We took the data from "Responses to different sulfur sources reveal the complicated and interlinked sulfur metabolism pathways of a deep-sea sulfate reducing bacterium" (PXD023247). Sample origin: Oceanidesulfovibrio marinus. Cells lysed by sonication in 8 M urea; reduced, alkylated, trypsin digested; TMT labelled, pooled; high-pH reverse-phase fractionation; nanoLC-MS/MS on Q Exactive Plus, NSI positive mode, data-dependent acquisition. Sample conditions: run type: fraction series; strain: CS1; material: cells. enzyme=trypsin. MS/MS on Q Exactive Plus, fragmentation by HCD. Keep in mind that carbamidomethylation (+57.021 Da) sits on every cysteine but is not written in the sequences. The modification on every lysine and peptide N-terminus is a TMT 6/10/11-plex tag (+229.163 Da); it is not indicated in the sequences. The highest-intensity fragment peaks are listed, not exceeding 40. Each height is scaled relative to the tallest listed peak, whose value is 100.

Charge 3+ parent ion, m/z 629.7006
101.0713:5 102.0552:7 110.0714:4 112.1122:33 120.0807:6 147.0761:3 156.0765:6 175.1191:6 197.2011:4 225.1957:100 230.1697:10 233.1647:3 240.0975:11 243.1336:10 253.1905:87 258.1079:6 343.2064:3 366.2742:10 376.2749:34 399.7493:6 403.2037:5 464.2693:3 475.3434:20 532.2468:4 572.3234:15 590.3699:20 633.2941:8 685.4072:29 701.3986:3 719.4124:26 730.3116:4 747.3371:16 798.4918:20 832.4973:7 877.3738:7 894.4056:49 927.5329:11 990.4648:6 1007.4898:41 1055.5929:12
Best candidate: VNELLEQIEN(+0.98)VK
Chance of being right: 0.99
PTMs: deamidation on N10
Chemical formula: C78[13C]8H145N17[15N]2O27
Calculated monoisotopic mass: 1886.0766 Da
Precursor mass error: +1.8 ppm
Intensity explained: 33%
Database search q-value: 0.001
Protein: Uncharacterized protein (DQK91_02315, A0A6P1ZLU3)
Residues: 170-181
Observed mass: 1886.080 Da
Ions assigned:
101.0713 5 imm. Q
102.0552 7 imm. E
110.0714 4 unassigned
112.1122 33 unassigned
120.0807 6 unassigned
147.0761 3 unassigned
156.0765 6 unassigned
175.1191 6 unassigned
197.2011 4 unassigned
225.1957 100 unassigned
230.1697 10 whole tag
233.1647 3 unassigned
240.0975 11 unassigned
243.1336 10 unassigned
253.1905 87 unassigned
258.1079 6 unassigned
343.2064 3 unassigned
366.2742 10 unassigned
376.2749 34 y1
399.7493 6 unassigned
403.2037 5 unassigned
464.2693 3 unassigned
475.3434 20 y2
532.2468 4 unassigned
572.3234 15 b3
590.3699 20 y3
633.2941 8 unassigned
685.4072 29 b4
701.3986 3 y4-H2O
719.4124 26 y4
730.3116 4 unassigned
747.3371 16 unassigned
798.4918 20 b5
832.4973 7 y5
877.3738 7 unassigned
894.4056 49 unassigned
927.5329 11 b6
990.4648 6 unassigned
1007.4898 41 unassigned
1055.5929 12 b7